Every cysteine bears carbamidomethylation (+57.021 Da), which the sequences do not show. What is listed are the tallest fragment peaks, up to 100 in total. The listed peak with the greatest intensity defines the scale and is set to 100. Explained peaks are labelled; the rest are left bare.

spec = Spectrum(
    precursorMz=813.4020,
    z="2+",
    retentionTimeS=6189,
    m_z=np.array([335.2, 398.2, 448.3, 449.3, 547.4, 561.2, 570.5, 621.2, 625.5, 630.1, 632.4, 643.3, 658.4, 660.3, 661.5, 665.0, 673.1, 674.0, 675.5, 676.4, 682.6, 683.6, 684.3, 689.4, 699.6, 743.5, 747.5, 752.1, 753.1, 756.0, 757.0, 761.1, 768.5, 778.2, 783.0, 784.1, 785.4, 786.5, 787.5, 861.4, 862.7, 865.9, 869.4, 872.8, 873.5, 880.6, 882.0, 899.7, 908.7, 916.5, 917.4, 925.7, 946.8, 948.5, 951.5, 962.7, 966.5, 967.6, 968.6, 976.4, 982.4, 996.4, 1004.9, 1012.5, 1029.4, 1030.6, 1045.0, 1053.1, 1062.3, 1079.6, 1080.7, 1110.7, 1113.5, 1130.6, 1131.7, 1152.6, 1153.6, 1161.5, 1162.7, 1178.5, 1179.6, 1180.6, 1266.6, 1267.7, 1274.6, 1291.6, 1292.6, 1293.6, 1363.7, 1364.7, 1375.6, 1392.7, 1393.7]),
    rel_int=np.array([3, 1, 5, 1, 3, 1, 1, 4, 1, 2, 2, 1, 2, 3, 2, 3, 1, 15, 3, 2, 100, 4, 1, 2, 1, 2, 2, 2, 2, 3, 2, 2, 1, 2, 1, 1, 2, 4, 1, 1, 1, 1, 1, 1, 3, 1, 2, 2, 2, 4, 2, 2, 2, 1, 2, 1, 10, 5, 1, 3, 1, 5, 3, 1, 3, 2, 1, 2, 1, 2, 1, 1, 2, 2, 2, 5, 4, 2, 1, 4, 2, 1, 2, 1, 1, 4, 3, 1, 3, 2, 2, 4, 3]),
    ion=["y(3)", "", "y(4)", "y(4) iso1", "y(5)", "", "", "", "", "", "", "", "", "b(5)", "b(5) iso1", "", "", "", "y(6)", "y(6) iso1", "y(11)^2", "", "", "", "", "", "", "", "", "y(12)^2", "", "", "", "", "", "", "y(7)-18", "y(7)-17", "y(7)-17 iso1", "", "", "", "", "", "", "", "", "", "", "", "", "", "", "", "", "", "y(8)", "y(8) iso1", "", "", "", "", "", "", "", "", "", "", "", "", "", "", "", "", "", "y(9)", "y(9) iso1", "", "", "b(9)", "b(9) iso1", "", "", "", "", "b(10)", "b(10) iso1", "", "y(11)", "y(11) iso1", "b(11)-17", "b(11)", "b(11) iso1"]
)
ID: DFPNWYQQVLTKS
Reliability: almost certain, 99%
Modified residues: none
Formula: C76H108N18O22
Precursor mass error: +0.5 ppm
Intensity explained: 58%
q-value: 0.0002
Protein: Putative proline--tRNA ligase C19C7.06 (prs1, O60155)
Position in protein: 214-226
Protein's organism: Schizosaccharomyces pombe
Observed mass: 1624.789 Da

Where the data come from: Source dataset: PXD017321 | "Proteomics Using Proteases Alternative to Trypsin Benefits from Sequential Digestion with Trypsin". The biological source of the sample is Schizosaccharomyces pombe OY26. The sample: strain: oy26; material: whole cell lysate; extract: in-gel digest with AspN. Enzymatic digestion was performed using Asp-N. The measurements used LTQ Orbitrap Elite as the mass spectrometer and CID for fragmentation. Fragments were measured at unit resolution, so match them within 0.5 m/z.